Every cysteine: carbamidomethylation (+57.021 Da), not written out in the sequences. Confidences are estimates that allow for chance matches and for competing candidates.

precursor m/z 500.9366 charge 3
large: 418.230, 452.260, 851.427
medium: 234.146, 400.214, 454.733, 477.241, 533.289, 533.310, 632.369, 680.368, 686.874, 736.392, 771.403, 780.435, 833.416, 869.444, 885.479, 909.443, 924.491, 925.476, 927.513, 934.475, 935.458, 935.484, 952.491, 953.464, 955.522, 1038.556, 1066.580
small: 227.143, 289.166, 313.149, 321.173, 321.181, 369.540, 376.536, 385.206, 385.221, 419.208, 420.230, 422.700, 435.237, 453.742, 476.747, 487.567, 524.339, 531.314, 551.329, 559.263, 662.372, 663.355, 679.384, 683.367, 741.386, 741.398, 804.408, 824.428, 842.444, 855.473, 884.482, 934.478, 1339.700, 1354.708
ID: QAIRVEGDTLPSSK (99%)
Chemical formula: C63H109N19O23
Calculated monoisotopic mass: 1499.7944 Da
Precursor error: -4.3 ppm
Share of listed intensity explained: 47%
Backbone bonds with an ion: 8 of 13
Neutral mass: 1499.788 Da
Residues whose order the peaks leave open: A2-E6, G7-D8
What each peak is: 234.146: y2+ | 321.173: y3+ | 418.230: y4+ | 531.314: y5+ | 632.369: y6+ | 804.408: y8+ | 686.874: y13++ | 869.444: b8+ | 1354.708: b13+ | 400.214: y4-H2O+ | 452.260: b4-NH3+ | 551.329: b5-NH3+ | 679.384: b6-H2O+ | 680.368: b6-NH3+ | 851.427: b8-H2O+ | 952.491: b9-H2O+ | 953.464: b9-NH3+ | 476.747: b9-H2O++ | 477.241: b9-NH3++ | 533.289: b10-H2O++ | 385.206: LPSS internal | 385.221: RVE internal

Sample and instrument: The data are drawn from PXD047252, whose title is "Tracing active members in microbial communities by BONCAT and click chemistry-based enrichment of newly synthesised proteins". The study's record names Saccharomyces cerevisiae and Escherichia coli str. K-12 substr. W3110. The study develops a workflow to enrich newly synthesised proteins labelled by BONCAT (azidohomoalanine) using click chemistry and streptavidin affinity capture for metaproteomics. It was tested on a mixture of AHA-labelled E. coli shifted from glucose to lactose and unlabelled yeast. It was then applied to a laboratory biogas reactor community shifted from glucose to ethanol. Ball-mill lysis, acetone or methanol/chloroform protein extraction, click-chemistry biotin tagging, enrichment on amino acid-blocked streptavidin beads with DTT elution, FASP tryptic digestion; nanoLC timsTOF Pro in PASEF mode. Recorded for this sample: extract: newly synthesised protein eluate (amino acid-blocked streptavidin beads). The proteins were cleaved with trypsin. Spectra were acquired on Bruker Daltonics timsTOF series.